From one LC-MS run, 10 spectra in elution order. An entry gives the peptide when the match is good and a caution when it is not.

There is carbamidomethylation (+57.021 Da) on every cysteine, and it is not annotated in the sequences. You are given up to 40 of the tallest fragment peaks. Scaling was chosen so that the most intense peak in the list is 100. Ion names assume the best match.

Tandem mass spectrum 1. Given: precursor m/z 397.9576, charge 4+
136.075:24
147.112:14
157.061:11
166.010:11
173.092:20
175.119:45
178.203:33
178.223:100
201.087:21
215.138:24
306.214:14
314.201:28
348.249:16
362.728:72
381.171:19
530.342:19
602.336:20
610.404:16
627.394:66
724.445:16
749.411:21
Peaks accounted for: 175.119: y1, 530.342: y3, 627.394: y4, 314.201: y4++, 724.445: y5, 362.728: y5++
Candidate sequences:
- KFSAGGDSDPPLK[GG]R 0.90

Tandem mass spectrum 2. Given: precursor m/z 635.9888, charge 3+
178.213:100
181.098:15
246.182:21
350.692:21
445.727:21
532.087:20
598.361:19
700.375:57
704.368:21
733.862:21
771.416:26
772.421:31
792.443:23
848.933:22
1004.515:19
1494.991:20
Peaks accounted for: 700.375: y6, 350.692: y6++, 771.416: y7, 598.361: b4, 445.727: b6++, 1004.515: b7
Candidate sequences:
- LK[GG]EIYENMAPGENKR 0.90

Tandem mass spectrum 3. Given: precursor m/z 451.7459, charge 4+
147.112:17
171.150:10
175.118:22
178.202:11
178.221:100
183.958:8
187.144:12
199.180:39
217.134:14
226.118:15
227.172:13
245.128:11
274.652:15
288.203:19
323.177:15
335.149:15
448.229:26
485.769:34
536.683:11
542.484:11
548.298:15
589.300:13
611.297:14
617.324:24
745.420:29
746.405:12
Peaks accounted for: 175.118: y1, 288.203: y2, 617.324: y5, 745.420: y6, 485.769: y8++, 199.180: a2
Candidate sequences:
- LLSK[GG]YDPQKEAELR 0.90

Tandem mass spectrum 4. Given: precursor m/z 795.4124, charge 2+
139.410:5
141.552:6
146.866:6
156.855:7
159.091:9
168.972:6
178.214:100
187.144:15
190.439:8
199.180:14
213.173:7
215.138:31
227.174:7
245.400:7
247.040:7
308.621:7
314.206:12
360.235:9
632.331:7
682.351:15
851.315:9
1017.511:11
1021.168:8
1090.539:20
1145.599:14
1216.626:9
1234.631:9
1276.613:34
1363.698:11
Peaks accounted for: 1090.539: y8, 1276.613: y9, 215.138: b2, 314.206: b3, 187.144: a2, 159.091: W immonium
Candidate sequences:
- TLVWSEK[GG]EQVEK 0.85
- TLVWSEKEQVEK[GG] 0.05
The fragments leave the site open.

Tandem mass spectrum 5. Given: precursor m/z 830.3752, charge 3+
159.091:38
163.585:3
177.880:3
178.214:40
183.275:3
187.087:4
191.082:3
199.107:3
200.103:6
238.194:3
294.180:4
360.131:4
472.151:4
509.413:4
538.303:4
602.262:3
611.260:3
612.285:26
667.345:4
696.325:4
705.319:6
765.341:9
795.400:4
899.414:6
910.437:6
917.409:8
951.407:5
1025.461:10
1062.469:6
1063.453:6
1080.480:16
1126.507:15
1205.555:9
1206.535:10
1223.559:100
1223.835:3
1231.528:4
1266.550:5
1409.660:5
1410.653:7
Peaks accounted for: 294.180: y2, 538.303: y4, 667.345: y5, 795.400: y6, 910.437: y7, 1025.461: y8, 1126.507: y9, 1223.559: y10, 612.285: y10++, 1409.660: y11, 705.319: y11++, 917.409: b7, 1080.480: b8, 1266.550: b9, 1205.555: y10-H2O, 1206.535: y10-NH3, 696.325: y11-H2O++, 899.414: b7-H2O, 1062.469: b8-H2O, 1063.453: b8-NH3, 199.107: internal PT, 200.103: internal AQ, 360.131: internal CAQ, 159.091: W immonium, 1410.653: y11 iso1
Candidate sequences:
- ESVK[GG]CAQYWPTDDQEMLFK 0.99

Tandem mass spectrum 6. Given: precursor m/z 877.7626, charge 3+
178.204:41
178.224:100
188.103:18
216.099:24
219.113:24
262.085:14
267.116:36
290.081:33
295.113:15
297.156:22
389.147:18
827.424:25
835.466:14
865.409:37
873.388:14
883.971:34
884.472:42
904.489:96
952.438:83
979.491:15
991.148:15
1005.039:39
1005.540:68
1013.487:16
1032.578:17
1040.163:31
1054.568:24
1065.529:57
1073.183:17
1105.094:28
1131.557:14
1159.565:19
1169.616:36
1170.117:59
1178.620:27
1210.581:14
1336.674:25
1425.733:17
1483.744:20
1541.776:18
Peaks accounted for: 865.409: y8, 952.438: y9, 1065.529: y10, 1178.620: y11, 1336.674: y13, 1483.744: y14, 216.099: b2, 297.156: b3-H2O, 188.103: a2, 389.147: internal SWD
Candidate sequences:
- NTVCSLSSGK[GG]FGTLLSGSWDTTAK 0.90

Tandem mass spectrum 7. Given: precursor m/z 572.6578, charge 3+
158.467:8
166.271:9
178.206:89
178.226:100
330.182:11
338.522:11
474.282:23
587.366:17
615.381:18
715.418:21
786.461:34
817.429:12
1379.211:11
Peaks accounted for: 474.282: y3, 587.366: y4, 715.418: y5, 786.461: y6
Candidate sequences:
- LK[GG]WTSSIAQLLWR 0.90

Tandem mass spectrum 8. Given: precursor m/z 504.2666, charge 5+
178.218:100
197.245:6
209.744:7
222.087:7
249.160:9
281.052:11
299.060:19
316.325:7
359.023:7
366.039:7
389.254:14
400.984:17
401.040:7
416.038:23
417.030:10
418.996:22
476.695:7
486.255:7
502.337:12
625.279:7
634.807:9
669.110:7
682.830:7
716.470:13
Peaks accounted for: 389.254: y2, 502.337: y3, 716.470: y5, 634.807: b10++
Candidate sequences:
- YSFHDVKDYIQEYLTLLK[GG]K 0.55

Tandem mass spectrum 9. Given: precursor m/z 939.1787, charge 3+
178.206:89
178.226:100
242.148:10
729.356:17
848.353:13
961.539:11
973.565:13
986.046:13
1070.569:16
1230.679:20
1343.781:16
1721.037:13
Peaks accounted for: 973.565: y8, 1230.679: y10, 1343.781: y11, 986.046: y17++
Candidate sequences:
- MTNTNLAVVFGPNLLWAK[GG]DAAITLK 0.50
- MTNTNLAVVFGPNLLWAKDAAITLK[GG] 0.05
The fragments leave the site open.

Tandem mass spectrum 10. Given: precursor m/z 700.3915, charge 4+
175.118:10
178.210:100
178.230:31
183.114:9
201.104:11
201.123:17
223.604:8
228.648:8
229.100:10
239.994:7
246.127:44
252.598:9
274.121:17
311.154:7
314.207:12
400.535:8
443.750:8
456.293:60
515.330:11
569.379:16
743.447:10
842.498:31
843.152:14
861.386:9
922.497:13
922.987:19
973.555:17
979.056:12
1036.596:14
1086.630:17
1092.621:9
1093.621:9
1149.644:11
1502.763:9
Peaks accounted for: 175.118: y1, 456.293: y4, 228.648: y4++, 569.379: y5, 1092.621: y18++, 274.121: b2, 246.127: a2
Candidate sequences:
- CLPMILDNK[GG]LSHPLLEQLLPALR 0.60

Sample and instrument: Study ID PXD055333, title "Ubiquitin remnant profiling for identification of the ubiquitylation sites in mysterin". Species of origin: Homo sapiens. Proteins were subjected to digestion with trypsin. The instrument was Orbitrap Fusion Lumos, and the fragmentation method was HCD.